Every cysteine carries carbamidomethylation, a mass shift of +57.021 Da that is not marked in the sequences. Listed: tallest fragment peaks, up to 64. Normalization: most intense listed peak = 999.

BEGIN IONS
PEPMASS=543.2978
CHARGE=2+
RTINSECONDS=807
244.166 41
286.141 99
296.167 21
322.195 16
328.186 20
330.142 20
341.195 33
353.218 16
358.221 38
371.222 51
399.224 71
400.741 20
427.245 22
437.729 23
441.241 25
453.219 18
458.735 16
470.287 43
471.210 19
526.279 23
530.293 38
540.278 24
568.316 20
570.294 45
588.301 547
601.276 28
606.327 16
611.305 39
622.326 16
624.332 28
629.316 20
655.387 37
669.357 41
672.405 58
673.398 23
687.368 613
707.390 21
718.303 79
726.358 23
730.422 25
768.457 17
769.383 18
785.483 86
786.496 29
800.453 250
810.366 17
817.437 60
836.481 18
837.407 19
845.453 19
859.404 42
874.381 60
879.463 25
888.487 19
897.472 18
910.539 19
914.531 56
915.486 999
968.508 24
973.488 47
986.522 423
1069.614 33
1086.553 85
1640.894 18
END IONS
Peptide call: VADLVTENPK, probability 0.99
Modified residues: none
Chemical formula: C47H80N12O17
Calculated mass: 1084.5764 Da
Measured neutral mass: 1084.581 Da
Fragment ions:
m/z 915.486: y8
m/z 687.368: y6
m/z 588.301: y5
m/z 986.522: y9
m/z 800.453: y7
m/z 286.141: b3
m/z 399.224: b4
m/z 570.294: y5-H2O
m/z 244.166: y2
m/z 669.357: y6-H2O
m/z 968.508: y9-H2O
m/z 328.186: int(DLV)
m/z 897.472: y8-H2O

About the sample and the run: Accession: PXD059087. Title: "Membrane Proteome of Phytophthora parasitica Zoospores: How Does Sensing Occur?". Origin (species): Phytophthora nicotianae. The sample: material: zoospore flagella membrane fraction; time: zoospore stage; medium: V8 liquid medium, then 2% water agar for 7 days, zoospores released in water; extract: membrane-enriched (Mem-PER), SDS-PAGE gel band in-gel tryptic digest. Protease used: trypsin. What were the spectra measured on? timsTOF Pro.